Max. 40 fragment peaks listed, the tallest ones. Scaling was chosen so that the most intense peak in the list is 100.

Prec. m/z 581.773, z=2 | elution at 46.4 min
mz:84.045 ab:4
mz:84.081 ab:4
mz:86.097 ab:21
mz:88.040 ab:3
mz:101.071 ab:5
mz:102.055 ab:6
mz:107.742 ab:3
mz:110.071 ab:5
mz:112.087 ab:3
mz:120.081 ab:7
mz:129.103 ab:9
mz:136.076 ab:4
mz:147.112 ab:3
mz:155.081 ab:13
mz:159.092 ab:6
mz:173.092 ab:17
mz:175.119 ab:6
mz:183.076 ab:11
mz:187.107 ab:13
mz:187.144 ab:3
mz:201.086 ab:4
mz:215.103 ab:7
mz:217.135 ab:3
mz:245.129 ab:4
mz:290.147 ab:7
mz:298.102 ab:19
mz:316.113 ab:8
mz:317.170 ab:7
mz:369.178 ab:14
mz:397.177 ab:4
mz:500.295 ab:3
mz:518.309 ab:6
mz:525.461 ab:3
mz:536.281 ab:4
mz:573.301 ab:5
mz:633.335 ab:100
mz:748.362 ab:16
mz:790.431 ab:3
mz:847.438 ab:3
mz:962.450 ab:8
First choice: EADVDPFVRD
Assignment confidence: 0.99
Matched intensity: 68%; Protein's organism: Aspergillus brasiliensis; Neutral mass: 1161.531 Da; Order not fixed by the main ion series: E1-A2, F7-V8, R9-D10
Fragment annotation: 290.147 [y2]; 536.281 [y4]; 633.335 [y5]; 317.170 [y5++]; 748.362 [y6]; 847.438 [y7]; 962.450 [y8]; 201.086 [b2]; 316.113 [b3]; 183.076 [b2-H2O]; 298.102 [b3-H2O]; 102.055 [a1]; 173.092 [a2]; 187.107 [int. DV-CO]; 215.103 [int. DV]; 217.135 [int. PF-CO]; 245.129 [int. PF]; 500.295 [int. PFVR]; 84.045 [imm(E-H2O)]; 88.040 [imm(D)]; 112.087 [imm(R-NH3)]; 120.081 [imm(F)]

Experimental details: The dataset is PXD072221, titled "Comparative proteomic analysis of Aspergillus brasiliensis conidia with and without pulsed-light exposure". This sample is of Aspergillus brasiliensis CBS 101740 origin. Sample details: strain: CBS 101740; material: conidia; treatment: pulsed light; dose: 1.24 J/cm2. Proteins were proteolysed with trypsin. Which instrument? Q Exactive HF.